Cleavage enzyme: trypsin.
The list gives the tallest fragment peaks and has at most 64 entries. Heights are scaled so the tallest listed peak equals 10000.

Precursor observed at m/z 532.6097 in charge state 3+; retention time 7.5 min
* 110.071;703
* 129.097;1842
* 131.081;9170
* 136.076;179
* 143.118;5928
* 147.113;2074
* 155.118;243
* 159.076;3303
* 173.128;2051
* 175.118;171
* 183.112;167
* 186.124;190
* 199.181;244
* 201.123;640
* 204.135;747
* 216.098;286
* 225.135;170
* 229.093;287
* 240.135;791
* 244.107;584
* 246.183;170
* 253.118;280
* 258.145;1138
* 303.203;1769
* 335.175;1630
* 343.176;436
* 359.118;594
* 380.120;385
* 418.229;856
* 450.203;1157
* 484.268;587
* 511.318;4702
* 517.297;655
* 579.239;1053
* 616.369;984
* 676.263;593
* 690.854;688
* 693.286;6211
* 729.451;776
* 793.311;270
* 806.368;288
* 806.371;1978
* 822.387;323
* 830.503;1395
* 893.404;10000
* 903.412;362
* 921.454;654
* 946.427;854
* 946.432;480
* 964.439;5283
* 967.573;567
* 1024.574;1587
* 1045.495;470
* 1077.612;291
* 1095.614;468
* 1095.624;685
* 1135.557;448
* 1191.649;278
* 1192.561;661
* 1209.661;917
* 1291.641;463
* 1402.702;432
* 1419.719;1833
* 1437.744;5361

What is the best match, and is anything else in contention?
SAGGNNAGHTIVVDGVK
Probability correct: 0.99

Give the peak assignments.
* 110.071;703 imm. H
* 129.097;1842 none
* 131.081;9170 a2
* 136.076;179 none
* 143.118;5928 none
* 147.113;2074 y1
* 155.118;243 none
* 159.076;3303 b2
* 173.128;2051 none
* 175.118;171 none
* 183.112;167 none
* 186.124;190 none
* 199.181;244 none
* 201.123;640 none
* 204.135;747 none
* 216.098;286 b3
* 225.135;170 none
* 229.093;287 int(GGN)
* 240.135;791 none
* 244.107;584 none
* 246.183;170 y2
* 253.118;280 none
* 258.145;1138 none
* 303.203;1769 y3
* 335.175;1630 none
* 343.176;436 none
* 359.118;594 none
* 380.120;385 none
* 418.229;856 y4
* 450.203;1157 none
* 484.268;587 none
* 511.318;4702 none
* 517.297;655 y5
* 579.239;1053 none
* 616.369;984 y6
* 676.263;593 none
* 690.854;688 none
* 693.286;6211 none
* 729.451;776 y7
* 793.311;270 none
* 806.368;288 none
* 806.371;1978 none
* 822.387;323 none
* 830.503;1395 y8
* 893.404;10000 none
* 903.412;362 none
* 921.454;654 none
* 946.427;854 none
* 946.432;480 none
* 964.439;5283 none
* 967.573;567 none
* 1024.574;1587 y10
* 1045.495;470 none
* 1077.612;291 y11-H2O
* 1095.614;468 y11
* 1095.624;685 none
* 1135.557;448 none
* 1191.649;278 y12-H2O
* 1192.561;661 none
* 1209.661;917 y12
* 1291.641;463 none
* 1402.702;432 none
* 1419.719;1833 y15-H2O
* 1437.744;5361 y15
Further peaks fit a co-eluting peptide: VASINEDMGK (2+), giving y2 204.14, b3 258.15, y3 335.18, y4 450.20, y6 693.29, y7 806.37, y8 893.40, y9 964.44